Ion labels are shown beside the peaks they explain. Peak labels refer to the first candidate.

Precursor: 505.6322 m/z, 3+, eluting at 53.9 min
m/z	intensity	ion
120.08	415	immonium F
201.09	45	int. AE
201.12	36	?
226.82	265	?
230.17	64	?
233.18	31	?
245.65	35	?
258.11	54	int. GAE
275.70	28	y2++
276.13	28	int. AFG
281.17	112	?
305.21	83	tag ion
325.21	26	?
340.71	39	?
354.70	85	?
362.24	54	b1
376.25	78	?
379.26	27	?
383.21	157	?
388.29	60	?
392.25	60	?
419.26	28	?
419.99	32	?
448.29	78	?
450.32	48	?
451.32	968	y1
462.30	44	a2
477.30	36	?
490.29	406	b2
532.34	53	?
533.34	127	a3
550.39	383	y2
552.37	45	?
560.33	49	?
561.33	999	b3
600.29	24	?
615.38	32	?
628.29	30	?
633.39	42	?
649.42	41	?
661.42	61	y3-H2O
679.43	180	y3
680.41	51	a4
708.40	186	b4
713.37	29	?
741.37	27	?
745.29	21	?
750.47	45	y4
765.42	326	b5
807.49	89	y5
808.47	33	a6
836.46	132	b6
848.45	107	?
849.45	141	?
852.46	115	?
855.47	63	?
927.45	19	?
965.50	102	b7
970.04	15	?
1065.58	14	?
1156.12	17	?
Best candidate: [TMTpro]-GQAFGAEVK[TMTpro]
Chance of being right: 99%
PTMs: a TMTpro tag on the N-terminus and a TMTpro tag on K9
Chemical formula: C56[13C]14H113N13[15N]4O19
Monoisotopic mass: 1513.8750 Da
Precursor error: -0.1 ppm
Share of listed intensity explained: 69%
Backbone bonds with an ion: 8 of 8
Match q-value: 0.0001
Source protein: Glutamyl-tRNA(Gln) amidotransferase subunit A (gatA, Q6MRL7)
Protein positions: 351-359
Observed mass: 1513.875 Da
Order not fixed by the main ion series: none

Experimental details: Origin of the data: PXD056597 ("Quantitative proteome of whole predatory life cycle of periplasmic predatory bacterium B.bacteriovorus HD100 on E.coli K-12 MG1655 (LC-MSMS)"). The analysed material came from Bdellovibrio bacteriovorus HD100. Experimental condition: strain: HD100 and K-12 MG1655; material: cell pellet; genotype: wild type; medium: Ca/HEPES buffer. Protein cleavage by trypsin. MS used: Orbitrap Fusion Lumos.